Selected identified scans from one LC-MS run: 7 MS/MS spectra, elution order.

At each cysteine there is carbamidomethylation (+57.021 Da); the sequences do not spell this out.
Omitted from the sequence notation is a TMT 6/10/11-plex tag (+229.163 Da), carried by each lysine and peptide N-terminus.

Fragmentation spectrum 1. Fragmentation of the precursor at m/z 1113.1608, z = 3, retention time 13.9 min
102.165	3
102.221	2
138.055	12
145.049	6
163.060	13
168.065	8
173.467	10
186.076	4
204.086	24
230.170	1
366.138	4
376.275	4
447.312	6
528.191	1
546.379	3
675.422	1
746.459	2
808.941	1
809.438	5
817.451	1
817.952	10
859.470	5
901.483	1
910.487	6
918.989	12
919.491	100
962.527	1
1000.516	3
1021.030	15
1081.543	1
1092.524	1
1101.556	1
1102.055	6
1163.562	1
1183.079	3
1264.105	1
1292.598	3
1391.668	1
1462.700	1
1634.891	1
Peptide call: SLN(HexNAc2Hex8)ESEAEVAK (strong)
PTMs: an N-glycan of composition HexNAc2Hex8 on N3
Cleavages seen: 6 of 10
Source protein: Peptide hydrolase (CTHT_0000910, G0RYX4)
Order not fixed by the main ion series: S1-E4, S5-E6
Peak labels:
138.055,oxonium HexNAc fragment
168.065,oxonium HexNAc-2H2O
186.076,oxonium HexNAc-H2O
204.086,oxonium HexNAc
230.170,tag ion
366.138,oxonium HexHexNAc
376.275,y1+
447.312,y2+
528.191,oxonium Hex2HexNAc
546.379,y3+
675.422,y4+
746.459,y5+
817.952,Y0++
919.491,Y1++
962.527,y7+
1021.030,Y2++
1102.055,Y3++
1183.079,Y4++
1264.105,Y5++
1634.891,Y0+

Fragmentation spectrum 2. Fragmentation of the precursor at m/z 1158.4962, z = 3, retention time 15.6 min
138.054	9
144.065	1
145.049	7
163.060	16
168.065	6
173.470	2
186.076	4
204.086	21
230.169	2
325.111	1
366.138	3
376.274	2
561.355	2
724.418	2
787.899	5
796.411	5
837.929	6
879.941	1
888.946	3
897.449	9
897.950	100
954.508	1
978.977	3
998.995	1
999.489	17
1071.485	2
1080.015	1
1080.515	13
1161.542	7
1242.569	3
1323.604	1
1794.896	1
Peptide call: YNMTEYGQK, glycosylated (about 1882 Da of glycan, composition uncertain) (strong)
Peak labels:
138.054,oxonium HexNAc fragment
144.065,oxonium HexNAc fragment
168.065,oxonium HexNAc-2H2O
186.076,oxonium HexNAc-H2O
204.086,oxonium HexNAc
230.169,tag ion
366.138,oxonium HexHexNAc
376.274,y1+
561.355,y3+
724.418,y4+
796.411,Y0++
897.950,Y1++
954.508,y6+
999.489,Y2++
1071.485,b7-NH3+
1080.515,Y3++
1161.542,Y4++
1242.569,Y5++
1794.896,Y1+

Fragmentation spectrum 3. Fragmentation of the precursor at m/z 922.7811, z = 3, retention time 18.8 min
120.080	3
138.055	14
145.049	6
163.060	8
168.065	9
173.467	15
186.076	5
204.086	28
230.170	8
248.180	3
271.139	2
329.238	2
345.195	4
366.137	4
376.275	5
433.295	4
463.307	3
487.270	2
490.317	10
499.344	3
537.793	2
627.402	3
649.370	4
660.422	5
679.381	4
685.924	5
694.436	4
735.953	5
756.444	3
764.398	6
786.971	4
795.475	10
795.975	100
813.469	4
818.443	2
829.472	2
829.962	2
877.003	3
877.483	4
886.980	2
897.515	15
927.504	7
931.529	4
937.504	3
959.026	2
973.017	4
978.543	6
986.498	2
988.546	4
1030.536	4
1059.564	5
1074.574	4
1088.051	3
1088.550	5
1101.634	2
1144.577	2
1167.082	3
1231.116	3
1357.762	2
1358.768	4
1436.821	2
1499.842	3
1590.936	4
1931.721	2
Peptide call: N(HexNAc2Hex6)VTALGIGGK (strong)
PTMs: an N-glycan of composition HexNAc2Hex6 on N1
Cleavages seen: 4 of 9
Source protein: Peptidase S8/S53 domain-containing protein (CTHT_0047840, G0SAU7)
Order not fixed by the main ion series: N1-L5, G6-I7
Peak labels:
138.055,oxonium HexNAc fragment
168.065,oxonium HexNAc-2H2O
186.076,oxonium HexNAc-H2O
204.086,oxonium HexNAc
230.170,tag ion
366.137,oxonium HexHexNAc
376.275,y1+
433.295,y2+
490.317,y3+
660.422,y5+
694.436,Y0++
795.975,Y1++
897.515,Y2++
978.543,Y3++
1059.564,Y4++
1590.936,Y1+

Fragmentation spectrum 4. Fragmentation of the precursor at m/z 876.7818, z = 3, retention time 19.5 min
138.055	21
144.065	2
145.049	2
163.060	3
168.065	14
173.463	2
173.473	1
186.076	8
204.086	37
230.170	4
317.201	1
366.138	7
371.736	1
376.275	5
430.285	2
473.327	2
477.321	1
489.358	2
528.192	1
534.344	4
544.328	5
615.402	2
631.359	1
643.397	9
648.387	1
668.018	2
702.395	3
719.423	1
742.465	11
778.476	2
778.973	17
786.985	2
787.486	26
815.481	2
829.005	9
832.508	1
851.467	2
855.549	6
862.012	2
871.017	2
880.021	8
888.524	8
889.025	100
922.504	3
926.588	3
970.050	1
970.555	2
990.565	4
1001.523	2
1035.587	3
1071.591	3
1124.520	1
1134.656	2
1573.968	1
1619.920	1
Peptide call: SLNVVLAN(HexNAc2Hex4)GTK (strong)
PTMs: an N-glycan of composition HexNAc2Hex4 on N8
Cleavages seen: 10 of 10
Source protein: Putative FAD binding protein (CTHT_0046740, G0S9Q6)
Order not fixed by the main ion series: none
Peak labels:
138.055,oxonium HexNAc fragment
144.065,oxonium HexNAc fragment
168.065,oxonium HexNAc-2H2O
186.076,oxonium HexNAc-H2O
204.086,oxonium HexNAc
230.170,tag ion
317.201,b1+
366.138,oxonium HexHexNAc
376.275,y1+
430.285,b2+
477.321,y2+
528.192,oxonium Hex2HexNAc
534.344,y3+
544.328,b3+
615.402,a4+
631.359,y4-NH3+
643.397,b4+
648.387,y4+
702.395,y5-NH3+
719.423,y5+
742.465,b5+
787.486,Y0++
815.481,y6-NH3+
832.508,y6+
855.549,b6+
889.025,Y1++
926.588,b7+
990.565,Y2++
1071.591,Y3++
1573.968,Y0+

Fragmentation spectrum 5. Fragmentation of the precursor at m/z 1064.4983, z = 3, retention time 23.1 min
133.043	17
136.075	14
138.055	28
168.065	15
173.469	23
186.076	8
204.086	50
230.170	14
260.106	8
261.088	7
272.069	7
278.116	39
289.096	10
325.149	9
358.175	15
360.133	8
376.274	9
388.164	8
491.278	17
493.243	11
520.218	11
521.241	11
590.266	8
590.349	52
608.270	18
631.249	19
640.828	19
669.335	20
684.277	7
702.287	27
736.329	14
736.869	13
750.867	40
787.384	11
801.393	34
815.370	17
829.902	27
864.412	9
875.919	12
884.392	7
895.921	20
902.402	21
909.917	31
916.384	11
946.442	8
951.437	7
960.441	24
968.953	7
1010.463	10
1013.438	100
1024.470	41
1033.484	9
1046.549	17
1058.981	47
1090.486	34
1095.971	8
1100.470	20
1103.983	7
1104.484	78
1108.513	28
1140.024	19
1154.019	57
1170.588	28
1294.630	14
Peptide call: NFVPPFDPSGN(HexNAc2Hex4)SSADK (strong)
PTMs: an N-glycan of composition HexNAc2Hex4 on N11
Cleavages seen: 4 of 15
Source protein: Serine-type peptidase-like protein (CTHT_0045610, G0S9E9)
Order not fixed by the main ion series: N1-F2, P4-D7, P8-D15
Peak labels:
138.055,oxonium HexNAc fragment
168.065,oxonium HexNAc-2H2O
186.076,oxonium HexNAc-H2O
204.086,oxonium HexNAc
230.170,tag ion
376.274,y1+
491.278,b2+
590.349,b3+
1010.463,Y5+++
1046.549,b7+
1170.588,Y1++

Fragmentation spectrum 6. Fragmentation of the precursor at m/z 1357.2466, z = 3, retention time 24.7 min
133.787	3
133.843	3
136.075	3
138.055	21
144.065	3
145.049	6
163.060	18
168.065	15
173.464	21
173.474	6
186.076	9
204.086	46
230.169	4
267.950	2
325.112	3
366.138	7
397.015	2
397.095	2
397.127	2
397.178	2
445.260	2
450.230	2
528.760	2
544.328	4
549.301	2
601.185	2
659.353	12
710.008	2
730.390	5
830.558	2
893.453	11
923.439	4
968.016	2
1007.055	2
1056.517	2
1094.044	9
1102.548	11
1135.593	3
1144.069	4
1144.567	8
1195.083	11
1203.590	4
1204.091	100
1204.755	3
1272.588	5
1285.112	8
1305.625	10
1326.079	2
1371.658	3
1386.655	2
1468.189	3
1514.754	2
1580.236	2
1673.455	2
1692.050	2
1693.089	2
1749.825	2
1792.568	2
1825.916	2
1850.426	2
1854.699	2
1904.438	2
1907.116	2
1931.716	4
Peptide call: AGSVDAYYTDVIGN(HexNAc2Hex9)VSTSR as its M+1 isotope (strong)
PTMs: an N-glycan of composition HexNAc2Hex9 on N14
Cleavages seen: 10 of 18
Source protein: Dolichyl-diphosphooligosaccharide--protein glycosyltransferase subunit 1 (CTHT_0057180, G0SCG8)
Order not fixed by the main ion series: A1-S3, T9-D10, I12-N14, S16-R19
Peak labels:
136.075,imm. Y
138.055,oxonium HexNAc fragment
144.065,oxonium HexNAc fragment
168.065,oxonium HexNAc-2H2O
186.076,oxonium HexNAc-H2O
204.086,oxonium HexNAc
230.169,tag ion
366.138,oxonium HexHexNAc
445.260,b3+
450.230,y4+
544.328,b4+
549.301,y5+
659.353,b5+
730.390,b6+
893.453,b7+
1056.517,b8+
1102.548,Y0++
1204.091,Y1++
1272.588,b10+
1305.625,Y2++
1371.658,b11+
1386.655,Y3++

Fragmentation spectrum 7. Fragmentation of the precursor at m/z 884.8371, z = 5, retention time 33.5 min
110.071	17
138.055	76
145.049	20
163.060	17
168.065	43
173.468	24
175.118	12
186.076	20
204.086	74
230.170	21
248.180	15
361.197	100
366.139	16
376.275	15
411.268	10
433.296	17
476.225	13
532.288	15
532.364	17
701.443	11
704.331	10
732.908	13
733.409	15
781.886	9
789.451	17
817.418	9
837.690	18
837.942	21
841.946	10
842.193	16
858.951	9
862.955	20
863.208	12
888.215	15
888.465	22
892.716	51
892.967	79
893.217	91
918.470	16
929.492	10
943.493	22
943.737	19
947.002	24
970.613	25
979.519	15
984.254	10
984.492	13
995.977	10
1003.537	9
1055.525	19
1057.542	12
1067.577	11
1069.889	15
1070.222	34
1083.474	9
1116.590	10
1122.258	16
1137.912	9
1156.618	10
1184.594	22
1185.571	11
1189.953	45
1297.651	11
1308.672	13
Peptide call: AKYPN(HexNAc2Hex4)GTAIAEDIAGHLEHTIIDDWR as its M+1 isotope (strong)
PTMs: an N-glycan of composition HexNAc2Hex4 on N5
Cleavages seen: 11 of 25
Source protein: Putative thij/pfpi family protein (CTHT_0002180, G0RZ96)
Order not fixed by the main ion series: A1-Y3, P4-I9, A10-I13, A14-H16, L17-E18, I22-D23
Peak labels:
110.071,imm. H
138.055,oxonium HexNAc fragment
168.065,oxonium HexNAc-2H2O
175.118,y1+
186.076,oxonium HexNAc-H2O
204.086,oxonium HexNAc
230.170,tag ion
361.197,y2+
366.139,oxonium HexHexNAc
411.268,b3++
476.225,y3+
704.331,y5+
781.886,y13++
817.418,y6+
841.946,Y0++++
842.193,Y0++++ isotope
892.716,Y1++++
892.967,Y1++++ isotope
893.217,Y1++++ 2nd isotope
918.470,y7+
943.493,Y2++++
943.737,Y2++++ isotope
995.977,y17++
1055.525,y8+
1122.258,Y0+++
1189.953,Y1+++
1297.651,y10+

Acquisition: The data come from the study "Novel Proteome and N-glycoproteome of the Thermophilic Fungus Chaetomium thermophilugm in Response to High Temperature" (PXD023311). Origin (species): Thermochaetoides thermophila. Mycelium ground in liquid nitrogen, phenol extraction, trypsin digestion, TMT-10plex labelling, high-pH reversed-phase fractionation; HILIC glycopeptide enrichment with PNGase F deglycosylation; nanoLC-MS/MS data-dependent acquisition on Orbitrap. Sample details: strain: CGMCC 3.17990; material: mycelium; medium: CCM medium; time: 3 days growth; temperature: 30, 50 and 55 °C mixed in one TMT set; fraction: 2. Proteins were proteolysed with trypsin. Instrument and fragmentation method: Q Exactive Plus, HCD.